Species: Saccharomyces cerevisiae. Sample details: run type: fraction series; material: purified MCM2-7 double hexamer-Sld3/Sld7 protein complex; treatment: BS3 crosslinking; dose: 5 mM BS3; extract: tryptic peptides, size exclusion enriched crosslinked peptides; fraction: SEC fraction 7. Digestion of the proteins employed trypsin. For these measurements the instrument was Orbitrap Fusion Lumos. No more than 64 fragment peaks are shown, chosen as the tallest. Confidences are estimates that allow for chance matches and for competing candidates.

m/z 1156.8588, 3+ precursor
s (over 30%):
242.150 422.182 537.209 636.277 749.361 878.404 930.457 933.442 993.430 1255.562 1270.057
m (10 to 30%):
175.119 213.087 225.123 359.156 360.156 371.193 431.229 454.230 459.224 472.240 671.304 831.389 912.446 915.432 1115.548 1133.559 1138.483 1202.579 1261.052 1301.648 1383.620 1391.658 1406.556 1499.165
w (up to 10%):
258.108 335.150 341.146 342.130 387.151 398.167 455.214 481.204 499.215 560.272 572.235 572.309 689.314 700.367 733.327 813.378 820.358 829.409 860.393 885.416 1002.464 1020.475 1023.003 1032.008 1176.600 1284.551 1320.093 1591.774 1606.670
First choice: LQETPDFVPDGQTPHSISLC[Trioxidation]VYDELVDSC[Carbamidomethyl]R
Confidence in the match: 90%
PTMs: trioxidation on C20 and carbamidomethylation on C29 | Chemical formula: C147H226N38O55S2 | Mass error: +1.4 ppm | Intensity explained: 77% | Bond coverage: 16 of 29 | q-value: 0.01 | Protein match: DNA replication licensing factor MCM4 (MCM4, P30665) | Observed mass: 3467.555 Da | Stretches of unproven order: L1-Q2, P5-F7, P9-I17, S18-L19, V21-Y22
Assigned peaks: y4 = 537.21, y8 = 993.43, y10 = 1255.56, y3 = 422.18, b2 = 242.15, y7 = 878.40, y5 = 636.28, y6 = 749.36, y22(2+) = 1270.06, b8 = 930.46, y11 = 1406.56, b4 = 472.24, internal-PDF = 360.16, b3 = 371.19, b8-18 = 912.45, internal-PDFV = 459.22, b2-17 = 225.12, internal-PD = 213.09, internal-QET = 359.16, b7 = 831.39, internal-PDFVPD = 671.30, y9-18 = 1138.48, y26(2+) = 1499.17, y1 = 175.12, b4-18 = 454.23, y22-18(2+) = 1261.05, y2 = 335.15, b7-18 = 813.38, y13 = 1606.67, internal-QE = 258.11, b4-17 = 455.21, b19(2+) = 1032.01, internal-PDGQT = 499.22, internal-QET-18 = 341.15, internal-PDGQ = 398.17, b19-18(2+) = 1023.00